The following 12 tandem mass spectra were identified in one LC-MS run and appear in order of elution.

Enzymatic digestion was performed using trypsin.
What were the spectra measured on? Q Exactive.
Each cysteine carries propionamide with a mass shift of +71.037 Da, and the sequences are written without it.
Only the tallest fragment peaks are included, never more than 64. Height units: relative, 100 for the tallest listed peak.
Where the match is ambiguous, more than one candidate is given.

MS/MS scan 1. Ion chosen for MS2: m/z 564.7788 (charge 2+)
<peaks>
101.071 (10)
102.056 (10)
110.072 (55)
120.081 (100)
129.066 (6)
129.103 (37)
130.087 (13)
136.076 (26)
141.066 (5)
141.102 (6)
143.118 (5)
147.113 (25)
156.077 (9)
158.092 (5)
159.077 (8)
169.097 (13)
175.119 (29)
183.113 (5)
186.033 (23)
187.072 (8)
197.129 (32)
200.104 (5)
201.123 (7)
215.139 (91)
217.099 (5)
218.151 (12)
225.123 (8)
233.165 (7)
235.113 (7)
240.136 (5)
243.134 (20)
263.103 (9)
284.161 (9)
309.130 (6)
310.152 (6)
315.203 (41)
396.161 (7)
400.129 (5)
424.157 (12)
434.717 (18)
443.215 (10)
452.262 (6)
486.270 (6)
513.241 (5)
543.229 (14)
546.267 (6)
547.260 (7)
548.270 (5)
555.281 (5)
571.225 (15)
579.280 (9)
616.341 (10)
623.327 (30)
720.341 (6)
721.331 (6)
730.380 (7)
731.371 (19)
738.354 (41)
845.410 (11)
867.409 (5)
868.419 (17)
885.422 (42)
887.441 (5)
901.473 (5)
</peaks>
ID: ELFDGNHPAK at M+1
Confidence: confident, 99%
Also possible: none found
Monoisotopic mass: 1126.5407 Da | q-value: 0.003 | Order taken from the database: E1-L2, G5-N6
Ions assigned:
ion	m/z
a1	102.056
imm H	110.072
imm F	120.081
y1-H2O	129.103
y1-NH3	130.087
int PA-CO	141.102
y1	147.113
int PA	169.097
y2-NH3	201.123
a2	215.139
y2	218.151
b2-H2O	225.123
b2	243.134
int FD	263.103
int GNH	309.130
y3	315.203
int DGNH	424.157
y8^2	443.215
y4	452.262
y6	623.327
y7-H2O	720.341
y7-NH3	721.331
y7	738.354
y8-H2O	867.409
y8-H2O M+1	868.419
y8	885.422

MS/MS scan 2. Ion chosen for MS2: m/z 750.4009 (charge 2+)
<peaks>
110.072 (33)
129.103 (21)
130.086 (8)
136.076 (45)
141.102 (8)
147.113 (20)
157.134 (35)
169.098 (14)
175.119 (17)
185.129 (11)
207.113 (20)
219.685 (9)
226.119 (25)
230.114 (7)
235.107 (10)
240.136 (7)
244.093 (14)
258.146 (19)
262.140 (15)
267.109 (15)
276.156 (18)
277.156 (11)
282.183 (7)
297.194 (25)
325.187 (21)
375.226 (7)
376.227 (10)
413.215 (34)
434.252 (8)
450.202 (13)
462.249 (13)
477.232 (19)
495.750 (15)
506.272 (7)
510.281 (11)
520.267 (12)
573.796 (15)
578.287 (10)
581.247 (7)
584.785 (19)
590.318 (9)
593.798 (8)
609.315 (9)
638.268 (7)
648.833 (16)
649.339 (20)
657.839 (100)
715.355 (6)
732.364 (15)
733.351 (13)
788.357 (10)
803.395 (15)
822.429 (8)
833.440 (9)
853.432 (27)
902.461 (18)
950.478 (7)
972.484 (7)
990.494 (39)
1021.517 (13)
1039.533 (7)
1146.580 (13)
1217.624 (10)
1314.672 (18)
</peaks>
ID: ALPAGVHGFHVHEK at M+1
Confidence: confident, 99%
Also possible: none found
Monoisotopic mass: 1497.7841 Da | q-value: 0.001 | Order taken from the database: A1-L2, G5-V6, G8-F9, H10-V11
Ions assigned:
ion	m/z
imm H	110.072
y1-H2O	129.103
y1-NH3	130.086
int PA-CO	141.102
y1	147.113
a2	157.134
int PA	169.098
b2	185.129
int PAG	226.119
y2-H2O	258.146
int HE	267.109
y2	276.156
b3	282.183
int PAGV	325.187
y3	413.215
int PAGVH	462.249
y8^2	495.750
y10^2	573.796
y11^2	609.315
y12-H2O^2	648.833
y5	649.339
y12^2	657.839
y7	853.432
y8-H2O	972.484
y8	990.494
y10	1146.580
y11	1217.624
y12	1314.672

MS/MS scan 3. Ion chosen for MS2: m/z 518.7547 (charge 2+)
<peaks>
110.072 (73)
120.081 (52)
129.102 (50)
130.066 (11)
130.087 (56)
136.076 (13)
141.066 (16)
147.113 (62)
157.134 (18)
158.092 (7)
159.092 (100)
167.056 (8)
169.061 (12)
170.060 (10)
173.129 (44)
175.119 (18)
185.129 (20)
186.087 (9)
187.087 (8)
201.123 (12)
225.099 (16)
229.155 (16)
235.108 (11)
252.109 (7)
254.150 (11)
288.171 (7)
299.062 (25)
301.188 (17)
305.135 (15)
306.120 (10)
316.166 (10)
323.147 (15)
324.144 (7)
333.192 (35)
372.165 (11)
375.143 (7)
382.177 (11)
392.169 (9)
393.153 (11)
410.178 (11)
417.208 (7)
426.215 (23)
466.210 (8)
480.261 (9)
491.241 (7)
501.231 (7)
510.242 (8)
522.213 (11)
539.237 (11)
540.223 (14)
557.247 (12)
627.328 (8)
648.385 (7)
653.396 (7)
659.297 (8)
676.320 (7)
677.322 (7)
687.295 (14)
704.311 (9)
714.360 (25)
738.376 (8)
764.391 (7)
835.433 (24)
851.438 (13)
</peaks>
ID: ANHSFFWK
Confidence: confident, 99%
Also possible: none found
Monoisotopic mass: 1035.4926 Da | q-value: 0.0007 | Order taken from the database: A1-N2
Ions assigned:
ion	m/z
imm H	110.072
imm F	120.081
y1-H2O	129.102
y1-NH3	130.087
y1	147.113
a2	158.092
imm W	159.092
b2-NH3	169.061
b2	186.087
int HS	225.099
int SF	235.108
int NH	252.109
b3-H2O	305.135
b3-NH3	306.120
y2-NH3	316.166
b3	323.147
y2	333.192
int HSF	372.165
int SFF	382.177
b4-H2O	392.169
b4-NH3	393.153
b4	410.178
y6-H2O^2	417.208
y6^2	426.215
y3	480.261
precursor-NH3^2	510.242
b5-H2O	539.237
b5-NH3	540.223
b5	557.247
y4	627.328
a6	676.320
b6	704.311
y5	714.360

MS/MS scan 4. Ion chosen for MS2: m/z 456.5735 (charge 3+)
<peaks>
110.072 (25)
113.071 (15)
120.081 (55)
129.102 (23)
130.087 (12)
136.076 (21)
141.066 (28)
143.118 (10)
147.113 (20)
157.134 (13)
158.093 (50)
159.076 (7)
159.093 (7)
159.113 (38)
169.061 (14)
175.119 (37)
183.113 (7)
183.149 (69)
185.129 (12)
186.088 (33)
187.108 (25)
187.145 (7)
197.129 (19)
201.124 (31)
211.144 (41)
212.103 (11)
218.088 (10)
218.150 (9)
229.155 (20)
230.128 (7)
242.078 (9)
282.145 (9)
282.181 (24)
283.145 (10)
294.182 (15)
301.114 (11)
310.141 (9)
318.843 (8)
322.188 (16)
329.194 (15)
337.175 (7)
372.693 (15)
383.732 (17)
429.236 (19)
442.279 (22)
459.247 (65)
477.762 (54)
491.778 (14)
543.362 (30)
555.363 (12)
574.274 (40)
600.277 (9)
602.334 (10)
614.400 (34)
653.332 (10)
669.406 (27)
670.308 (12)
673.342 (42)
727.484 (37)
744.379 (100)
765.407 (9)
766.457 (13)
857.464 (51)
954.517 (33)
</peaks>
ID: NADLPLAVDHFR
Confidence: confident, 99%
Also possible: none found
Monoisotopic mass: 1366.6993 Da | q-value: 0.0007 | Order taken from the database: N1-A2
Ions assigned:
ion	m/z
imm H	110.072
imm F	120.081
int LA-CO	157.134
a2	158.093
b2-NH3	169.061
y1	175.119
int LP-CO	183.149
int LA	185.129
b2	186.088
int LP	211.144
y3^2	230.128
int PLA	282.181
b3	301.114
y2	322.188
y5^2	337.175
y6^2	372.693
y7^2	429.236
y3	459.247
y8^2	477.762
y4	574.274
y5	673.342
y6	744.379
y7	857.464
y8	954.517

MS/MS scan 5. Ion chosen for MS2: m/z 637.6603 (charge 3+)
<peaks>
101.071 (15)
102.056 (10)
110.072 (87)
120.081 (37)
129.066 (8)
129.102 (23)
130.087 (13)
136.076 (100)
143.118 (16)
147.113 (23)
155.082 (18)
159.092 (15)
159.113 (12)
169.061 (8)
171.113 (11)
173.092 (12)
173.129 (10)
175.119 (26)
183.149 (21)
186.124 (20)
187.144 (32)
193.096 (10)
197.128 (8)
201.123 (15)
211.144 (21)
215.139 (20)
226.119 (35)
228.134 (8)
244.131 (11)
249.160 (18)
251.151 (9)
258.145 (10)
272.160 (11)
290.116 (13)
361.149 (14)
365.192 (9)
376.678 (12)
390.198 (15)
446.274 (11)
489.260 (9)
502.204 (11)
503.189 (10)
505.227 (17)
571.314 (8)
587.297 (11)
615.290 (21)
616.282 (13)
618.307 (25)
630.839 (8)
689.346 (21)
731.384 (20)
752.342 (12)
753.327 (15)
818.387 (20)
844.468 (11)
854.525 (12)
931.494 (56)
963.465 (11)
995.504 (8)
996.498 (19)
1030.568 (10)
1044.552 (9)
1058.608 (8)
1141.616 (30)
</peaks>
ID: QGGYNIHPLIEALDNEK
Confidence: confident, 99%
Also possible: none found
Monoisotopic mass: 1909.9534 Da | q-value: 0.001 | Order taken from the database: Q1-H7, N15-E16
Ions assigned:
ion	m/z
a1	101.071
imm E	102.056
imm H	110.072
y1-H2O	129.102
y1-NH3	130.087
imm Y	136.076
y1	147.113
b2-NH3	169.061
int PL-CO	183.149
int PL	211.144
int NI	228.134
int IH	251.151
y2-H2O	258.145
int NIH	365.192
b7-H2O^2	376.678
y3	390.198
b5-H2O	502.204
b5-NH3	503.189
y4	505.227
y10^2	571.314
b6-H2O	615.290
b6-NH3	616.282
y5	618.307
y11-H2O^2	630.839
y6	689.346
b7-H2O	752.342
b7-NH3	753.327
y7	818.387
b9-NH3	963.465
y9	1044.552
y10	1141.616

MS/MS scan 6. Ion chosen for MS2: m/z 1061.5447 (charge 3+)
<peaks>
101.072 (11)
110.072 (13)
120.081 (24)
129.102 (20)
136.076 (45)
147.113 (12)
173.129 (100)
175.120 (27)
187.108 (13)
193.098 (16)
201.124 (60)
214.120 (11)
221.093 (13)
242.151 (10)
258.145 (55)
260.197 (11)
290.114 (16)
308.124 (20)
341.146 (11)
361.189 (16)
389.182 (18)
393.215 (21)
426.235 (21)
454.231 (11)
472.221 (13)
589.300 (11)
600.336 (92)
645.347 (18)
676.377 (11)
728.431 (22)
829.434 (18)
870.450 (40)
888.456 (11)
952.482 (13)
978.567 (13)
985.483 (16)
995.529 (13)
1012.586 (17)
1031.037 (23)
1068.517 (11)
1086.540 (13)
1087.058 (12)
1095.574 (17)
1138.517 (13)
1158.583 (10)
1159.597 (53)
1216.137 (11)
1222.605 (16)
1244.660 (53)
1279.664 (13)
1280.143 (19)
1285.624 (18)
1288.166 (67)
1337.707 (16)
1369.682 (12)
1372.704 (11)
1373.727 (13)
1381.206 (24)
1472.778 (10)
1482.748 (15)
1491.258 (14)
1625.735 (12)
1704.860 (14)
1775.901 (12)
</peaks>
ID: TVGYSVSGIEQATLATMVEHEHLKPQDIK at M+1
Confidence: confident, 99%
Also possible: none found
Monoisotopic mass: 3180.6125 Da | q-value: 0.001 | Order taken from the database: T1-V2, S7-G8, E10-Q11, T13-L14, T16-M17, H20-E21, H22-L23, P25-D27
Ions assigned:
ion	m/z
imm Q	101.072
imm H	110.072
y1-H2O	129.102
imm Y	136.076
y1	147.113
a2	173.129
int SV	187.108
int GY-CO	193.098
b2	201.124
int GY	221.093
b3	258.145
y2	260.197
int GYS-H2O	290.114
int GYS	308.124
int PQD	341.146
int PQDI	454.231
b6-H2O	589.300
y5	600.336
y6	728.431
y15^2	888.456
y8	978.567
y17^2	995.529
y18^2	1031.037
y19-NH3^2	1086.540
y20^2	1159.597
y21^2	1216.137
y10	1244.660
y23-NH3^2	1279.664
y23^2	1288.166
y24^2	1337.707
y25-NH3^2	1372.704
y11	1373.727
y25^2	1381.206
y12	1472.778
y27-NH3^2	1482.748
y27^2	1491.258
y14	1704.860
y15	1775.901

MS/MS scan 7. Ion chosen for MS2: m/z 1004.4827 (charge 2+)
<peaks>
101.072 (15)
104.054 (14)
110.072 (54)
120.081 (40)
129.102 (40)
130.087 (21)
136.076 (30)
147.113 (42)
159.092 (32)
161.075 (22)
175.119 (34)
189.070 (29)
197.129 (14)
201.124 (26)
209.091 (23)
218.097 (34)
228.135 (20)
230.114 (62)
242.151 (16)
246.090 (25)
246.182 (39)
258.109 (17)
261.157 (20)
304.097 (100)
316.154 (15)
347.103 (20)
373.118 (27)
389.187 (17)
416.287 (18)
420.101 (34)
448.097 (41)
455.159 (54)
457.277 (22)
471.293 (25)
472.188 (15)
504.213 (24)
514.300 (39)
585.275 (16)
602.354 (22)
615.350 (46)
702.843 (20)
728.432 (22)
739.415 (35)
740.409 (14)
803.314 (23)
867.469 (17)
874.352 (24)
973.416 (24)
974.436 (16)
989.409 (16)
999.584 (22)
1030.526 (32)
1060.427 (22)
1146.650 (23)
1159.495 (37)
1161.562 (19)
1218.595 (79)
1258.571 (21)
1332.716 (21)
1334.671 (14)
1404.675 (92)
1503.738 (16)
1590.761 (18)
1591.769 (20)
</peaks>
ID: GMDLSVWGMYQHADAVVK at M+1
Confidence: confident, 99%
Also possible: none found
Monoisotopic mass: 2005.9390 Da | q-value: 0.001 | Order taken from the database: G1-M2, G8-M9, A13-D14, A15-V16
Ions assigned:
ion	m/z
imm Q	101.072
imm M	104.054
imm H	110.072
y1-H2O	129.102
y1-NH3	130.087
imm Y	136.076
y1	147.113
imm W	159.092
a2	161.075
b2	189.070
int LS	201.124
y2	246.182
int ADA	258.109
b3	304.097
y4	416.287
b5	504.213
b6-H2O	585.275
y6	602.354
y12^2	702.843
y7	739.415
y8	867.469
y9	1030.526
y11	1218.595
y12	1404.675
y13	1503.738
y14	1590.761
y14 M+1	1591.769

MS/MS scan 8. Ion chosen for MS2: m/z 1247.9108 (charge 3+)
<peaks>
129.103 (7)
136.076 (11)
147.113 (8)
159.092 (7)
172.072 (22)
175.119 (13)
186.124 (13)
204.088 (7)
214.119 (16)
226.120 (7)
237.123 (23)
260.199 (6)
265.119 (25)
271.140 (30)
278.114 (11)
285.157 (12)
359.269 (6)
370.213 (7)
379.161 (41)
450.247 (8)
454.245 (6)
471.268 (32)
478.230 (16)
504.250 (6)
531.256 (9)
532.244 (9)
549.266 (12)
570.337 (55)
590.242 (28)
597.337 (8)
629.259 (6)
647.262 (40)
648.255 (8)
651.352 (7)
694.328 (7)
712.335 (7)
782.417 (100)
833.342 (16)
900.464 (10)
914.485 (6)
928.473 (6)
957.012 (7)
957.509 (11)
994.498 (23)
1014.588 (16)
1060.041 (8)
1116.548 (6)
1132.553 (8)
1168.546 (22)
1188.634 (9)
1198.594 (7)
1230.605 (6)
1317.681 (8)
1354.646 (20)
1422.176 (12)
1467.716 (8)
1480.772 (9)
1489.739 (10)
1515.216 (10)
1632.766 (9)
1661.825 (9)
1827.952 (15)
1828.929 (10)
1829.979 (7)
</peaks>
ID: TYNVAYWGNNYYDVNELGHISVCPDPDVPQAR at M+1
Confidence: confident, 98%
Also possible: none found
Monoisotopic mass: 3739.7002 Da | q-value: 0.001 | Order taken from the database: T1-Y2, G8-Y12, D13-L17, G18-H19, S21-V22, P24-D25, P26-D27, P29-A31
Ions assigned:
ion	m/z
imm Y	136.076
imm W	159.092
int GN	172.072
y1	175.119
int NV-CO	186.124
int NV	214.119
int PQ	226.120
a2	237.123
b2	265.119
int YN	278.114
int NVA	285.157
b3	379.161
y4-NH3	454.245
y4	471.268
b4	478.230
b5-H2O	531.256
b5-NH3	532.244
b5	549.266
y5	570.337
b6-H2O	694.328
b6	712.335
y7	782.417
y9	994.498
y20^2	1116.548
y10	1168.546
y12	1354.646
y25^2	1422.176
y13	1467.716
y26^2	1515.216
y15	1661.825

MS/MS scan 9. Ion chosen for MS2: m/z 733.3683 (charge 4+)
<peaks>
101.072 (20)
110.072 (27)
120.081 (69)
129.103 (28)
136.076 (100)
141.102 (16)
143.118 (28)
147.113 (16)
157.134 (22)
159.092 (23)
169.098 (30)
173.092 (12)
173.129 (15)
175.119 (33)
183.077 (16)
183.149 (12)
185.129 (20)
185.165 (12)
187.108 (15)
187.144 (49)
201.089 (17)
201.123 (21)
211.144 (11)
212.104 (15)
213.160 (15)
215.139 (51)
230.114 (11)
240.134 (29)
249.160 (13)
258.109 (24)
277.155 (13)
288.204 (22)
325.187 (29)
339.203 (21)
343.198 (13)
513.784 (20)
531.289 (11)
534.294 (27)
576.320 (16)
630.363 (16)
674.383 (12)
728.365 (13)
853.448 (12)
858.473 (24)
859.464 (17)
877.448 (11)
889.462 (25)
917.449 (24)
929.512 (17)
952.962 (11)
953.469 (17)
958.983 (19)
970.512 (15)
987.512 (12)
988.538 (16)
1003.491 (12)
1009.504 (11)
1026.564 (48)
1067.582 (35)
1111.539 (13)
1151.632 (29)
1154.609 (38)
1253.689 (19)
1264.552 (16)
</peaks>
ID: EAGIPAAVSQTAGTYVCNHVMYGLLHR at M+1
Confidence: probable, 85%
Also possible: none of these - unlikely, 15%
Monoisotopic mass: 2928.4375 Da | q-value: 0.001 | Order taken from the database: E1-A2, I4-Q10, G13-H19, M21-H26
Ions assigned:
ion	m/z
imm Q	101.072
imm H	110.072
imm Y	136.076
a2	173.092
y1	175.119
b2-H2O	183.077
b2	201.089
a3	230.114
int PAA	240.134
b3	258.109
int AGIP	339.203
y7	889.462
y15^2	917.449
y16^2	952.962
y16^2 M+1	953.469
y8	988.538
y17^2	1003.491

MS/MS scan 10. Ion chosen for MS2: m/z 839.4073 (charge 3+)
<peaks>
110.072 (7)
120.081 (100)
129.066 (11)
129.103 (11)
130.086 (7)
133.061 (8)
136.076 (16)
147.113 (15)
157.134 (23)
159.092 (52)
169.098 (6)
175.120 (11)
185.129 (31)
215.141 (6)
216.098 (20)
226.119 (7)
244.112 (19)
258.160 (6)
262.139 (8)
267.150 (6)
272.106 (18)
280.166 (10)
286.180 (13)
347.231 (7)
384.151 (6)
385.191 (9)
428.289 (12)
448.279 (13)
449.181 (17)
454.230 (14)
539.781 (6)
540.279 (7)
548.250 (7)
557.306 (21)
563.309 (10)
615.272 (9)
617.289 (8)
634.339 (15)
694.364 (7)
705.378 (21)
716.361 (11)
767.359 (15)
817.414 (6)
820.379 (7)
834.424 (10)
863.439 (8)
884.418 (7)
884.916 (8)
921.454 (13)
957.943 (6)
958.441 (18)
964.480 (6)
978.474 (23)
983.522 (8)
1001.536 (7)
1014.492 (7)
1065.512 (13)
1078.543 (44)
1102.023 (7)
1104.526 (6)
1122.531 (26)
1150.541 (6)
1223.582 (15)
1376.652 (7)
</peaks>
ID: FDWVVEEGFSQIPTWHPAVDR at M+1
Confidence: probable, 90%
Also possible: none found
Monoisotopic mass: 2514.1968 Da | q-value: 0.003 | Order taken from the database: F1-W3, V5-I12, P13-W15, P17-D20
Ions assigned:
ion	m/z
imm H	110.072
imm F	120.081
imm W	159.092
y1	175.120
b3	449.181
y9^2	539.781
y5-NH3	540.279
b4	548.250
y5	557.306
y6	694.364
y9	1078.543
b19-H2O^2	1104.526

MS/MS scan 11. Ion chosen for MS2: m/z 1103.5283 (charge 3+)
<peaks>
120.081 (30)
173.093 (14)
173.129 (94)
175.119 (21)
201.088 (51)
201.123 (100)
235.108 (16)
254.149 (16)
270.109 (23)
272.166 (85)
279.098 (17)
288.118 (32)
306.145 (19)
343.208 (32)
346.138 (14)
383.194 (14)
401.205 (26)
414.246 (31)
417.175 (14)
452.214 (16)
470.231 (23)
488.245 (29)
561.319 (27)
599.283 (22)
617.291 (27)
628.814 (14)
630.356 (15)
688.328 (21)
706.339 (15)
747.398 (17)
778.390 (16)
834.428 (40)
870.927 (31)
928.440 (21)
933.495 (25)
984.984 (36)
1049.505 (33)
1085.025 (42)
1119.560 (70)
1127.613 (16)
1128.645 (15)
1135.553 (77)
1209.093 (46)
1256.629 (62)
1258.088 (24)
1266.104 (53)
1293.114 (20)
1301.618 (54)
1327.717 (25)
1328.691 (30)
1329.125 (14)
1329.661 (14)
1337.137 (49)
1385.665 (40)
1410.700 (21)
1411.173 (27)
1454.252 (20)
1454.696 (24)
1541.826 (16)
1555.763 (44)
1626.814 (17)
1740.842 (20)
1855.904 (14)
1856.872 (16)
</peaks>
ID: SLAESFAANFTAELDNAGLEHGEVSWFAAPR at M+1
Confidence: confident, 99%
Also possible: none found
Monoisotopic mass: 3306.5582 Da | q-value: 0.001 | Order taken from the database: S1-L2, A3-E4, S5-F6, G18-L19, G22-E23, A29-P30
Ions assigned:
ion	m/z
imm F	120.081
int TA	173.093
a2	173.129
y1	175.119
int AE	201.088
b2	201.123
int SF	235.108
b3-H2O	254.149
int AES-H2O	270.109
int AES	288.118
int SFA	306.145
y3	343.208
b4-H2O	383.194
b4	401.205
y4	414.246
b5-H2O	470.231
y5	561.319
b6-H2O	617.291
y11^2	628.814
b7-H2O	688.328
b7	706.339
y6	747.398
y14^2	778.390
y7	834.428
y16^2	870.927
y17^2	928.440
y8	933.495
y18^2	984.984
y19^2	1049.505
y20^2	1085.025
y10	1119.560
y21^2	1135.553
y22^2	1209.093
y11	1256.629
y23^2	1266.104
y24-NH3^2	1293.114
y24^2	1301.618
y25^2	1337.137
y12	1385.665
y14	1555.763
y15	1626.814
y16	1740.842
y17	1855.904

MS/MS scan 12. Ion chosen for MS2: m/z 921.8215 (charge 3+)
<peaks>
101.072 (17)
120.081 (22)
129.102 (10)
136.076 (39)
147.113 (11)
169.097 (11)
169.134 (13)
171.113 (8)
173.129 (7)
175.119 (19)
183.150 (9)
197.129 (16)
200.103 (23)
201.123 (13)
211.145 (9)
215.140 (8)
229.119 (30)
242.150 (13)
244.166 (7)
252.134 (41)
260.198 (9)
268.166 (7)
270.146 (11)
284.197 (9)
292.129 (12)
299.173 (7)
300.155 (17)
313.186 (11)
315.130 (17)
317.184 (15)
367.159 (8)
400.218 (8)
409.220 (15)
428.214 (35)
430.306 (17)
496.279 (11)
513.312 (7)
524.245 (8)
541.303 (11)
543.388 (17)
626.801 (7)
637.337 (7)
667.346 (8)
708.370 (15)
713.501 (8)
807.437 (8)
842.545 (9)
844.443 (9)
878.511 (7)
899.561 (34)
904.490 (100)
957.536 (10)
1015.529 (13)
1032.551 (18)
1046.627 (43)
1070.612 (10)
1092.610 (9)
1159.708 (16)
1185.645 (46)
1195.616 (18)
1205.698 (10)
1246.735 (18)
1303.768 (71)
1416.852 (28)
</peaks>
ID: YPLLLDELLDPATLYQPVALDAYR at M+1
Confidence: probable, 90%
Also possible: none found
Monoisotopic mass: 2761.4578 Da | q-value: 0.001 | Order taken from the database: Y1-E7, P11-L14, A22-Y23
Ions assigned:
ion	m/z
imm Q	101.072
imm Y	136.076
y1	175.119
int PAT-H2O	252.134
int PVA	268.166
int PAT	270.146
int VAL	284.197
int ALD	300.155
y3	409.220
int PVALD	496.279
y4	524.245
y5	637.337
y6	708.370
y7	807.437
b7	844.443
y8	904.490
b8	957.536
y9-NH3	1015.529
y9	1032.551
b9	1070.612
b10	1185.645
y10	1195.616